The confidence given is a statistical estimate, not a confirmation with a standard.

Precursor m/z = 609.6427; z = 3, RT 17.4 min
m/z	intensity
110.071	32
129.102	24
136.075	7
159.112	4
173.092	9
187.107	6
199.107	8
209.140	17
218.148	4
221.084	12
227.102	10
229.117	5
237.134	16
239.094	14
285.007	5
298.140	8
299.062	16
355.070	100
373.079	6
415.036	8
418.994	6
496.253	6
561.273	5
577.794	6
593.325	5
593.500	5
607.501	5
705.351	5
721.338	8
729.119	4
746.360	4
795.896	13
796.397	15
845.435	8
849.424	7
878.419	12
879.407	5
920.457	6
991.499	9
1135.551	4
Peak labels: 878.419: y8 | 1135.551: y10 +EK | 746.360: y13++ +EVQ | 795.896: y14++ +V | 845.435: y15++ +V | 237.134: b2 +HV | 209.140: a2 | 110.071: imm. H | 136.075: imm. Y | 796.397: y14++ 13C
Candidate peptides: {"HVVEVQEKSSGRTAHY": 0.90}
Mods: none; Molecular formula: C78H123N25O26; Share of listed intensity explained: 29%; Protein match: F-actin-capping protein subunit beta (CAPZB, P47756); Residues: 152-167

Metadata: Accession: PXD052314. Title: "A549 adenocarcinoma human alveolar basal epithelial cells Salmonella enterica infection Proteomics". Organisms in this study: Escherichia coli and Homo sapiens. The study asks whether proteasome-derived peptides act as antimicrobial defense peptides and how proteasome composition changes during bacterial infection. A549 lung epithelial cells were infected with Salmonella enterica for 1 or 4 hours in triplicate and analysed by whole-cell shotgun proteomics, peptidomics of proteasome-derived peptides (MAPP) and proteasome pull-down proteomics. Take into account that no protease digestion was applied to these peptides. Note that the data were acquired on Orbitrap Exploris 480 with HCD fragmentation.